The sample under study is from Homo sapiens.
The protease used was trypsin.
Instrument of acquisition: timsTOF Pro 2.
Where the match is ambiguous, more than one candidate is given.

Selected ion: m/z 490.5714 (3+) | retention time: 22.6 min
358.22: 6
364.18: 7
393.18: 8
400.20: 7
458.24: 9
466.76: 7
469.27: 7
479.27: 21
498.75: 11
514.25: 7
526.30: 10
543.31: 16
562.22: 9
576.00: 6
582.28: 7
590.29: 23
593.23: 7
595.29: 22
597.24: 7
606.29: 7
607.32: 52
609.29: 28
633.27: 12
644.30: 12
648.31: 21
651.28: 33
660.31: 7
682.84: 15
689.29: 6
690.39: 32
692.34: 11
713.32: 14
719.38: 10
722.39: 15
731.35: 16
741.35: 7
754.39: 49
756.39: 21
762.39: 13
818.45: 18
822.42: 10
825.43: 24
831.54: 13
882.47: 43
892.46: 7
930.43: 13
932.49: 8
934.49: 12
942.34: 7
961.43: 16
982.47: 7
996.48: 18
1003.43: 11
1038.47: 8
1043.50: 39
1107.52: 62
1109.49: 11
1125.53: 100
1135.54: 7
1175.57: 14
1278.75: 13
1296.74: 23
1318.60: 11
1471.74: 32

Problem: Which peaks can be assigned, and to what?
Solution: 479.27 (y(4)), 607.32 (y(5) +Q), 754.39 (y(6) +F), 825.43 (y(7) +A), 882.47 (y(8) +G), 996.48 (y(9) +N), 498.75 (y(9)^2), 1125.53 (y(10) +E), 648.31 (y(12)^2 +GI), 590.29 (y(5)-NH3), 690.39 (y(6)-CH4SO), 818.45 (y(8)-CH4SO), 932.49 (y(9)-CH4SO), 1107.52 (y(10)-H2O), 682.84 (y(13)-H2O^2)

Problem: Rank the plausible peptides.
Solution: SSGIENGAFQGM[Oxidation]KK
Estimated confidence: 0.99

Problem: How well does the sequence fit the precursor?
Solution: The m/z calculates to 490.5733, so the error is -3.8 ppm.

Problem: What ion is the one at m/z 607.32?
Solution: Ion: y(5). m/z: 607.32. Corresponds to the last 5 residues (QGMKK), charge 1+.